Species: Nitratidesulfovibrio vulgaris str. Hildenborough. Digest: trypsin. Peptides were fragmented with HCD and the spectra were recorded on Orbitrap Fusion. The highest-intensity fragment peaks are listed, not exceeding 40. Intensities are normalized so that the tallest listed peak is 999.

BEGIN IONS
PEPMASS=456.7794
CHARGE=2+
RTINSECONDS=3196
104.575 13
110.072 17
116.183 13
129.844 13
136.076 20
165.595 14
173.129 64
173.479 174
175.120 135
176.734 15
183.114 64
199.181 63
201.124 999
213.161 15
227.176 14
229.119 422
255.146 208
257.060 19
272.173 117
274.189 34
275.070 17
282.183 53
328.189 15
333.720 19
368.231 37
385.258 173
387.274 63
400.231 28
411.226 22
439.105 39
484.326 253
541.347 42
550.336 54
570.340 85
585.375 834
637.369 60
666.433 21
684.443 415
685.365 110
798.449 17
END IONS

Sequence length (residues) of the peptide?
8 residues.

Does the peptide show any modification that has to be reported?
None to report.

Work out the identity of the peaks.
175.120 is y1, 272.173 is y2, 385.258 is y3, 484.326 is y4, 585.375 is y5, 684.443 is y6, 229.119 is b2, 328.189 is b3, 255.146 is y2-NH3, 368.231 is y3-NH3, 666.433 is y6-H2O, 333.720 is y6-H2O²⁺, 411.226 is b4-H2O, 201.124 is a2, 213.161 is internal LV

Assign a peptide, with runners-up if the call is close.
DLVTVLPR
Probability: 0.99

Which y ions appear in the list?
y1, y2, y3, y4, y5 and y6.

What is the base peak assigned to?
You are looking at a2 at m/z 201.124, which corresponds to the first 2 residues (DL), charge 1+, minus CO.

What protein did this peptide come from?
Glycosyltransferase-like protein (DVU_2997, Q726V9), residues 198 to 205.

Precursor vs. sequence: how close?
The error is +0.3 ppm relative to the theoretical m/z of 456.7793.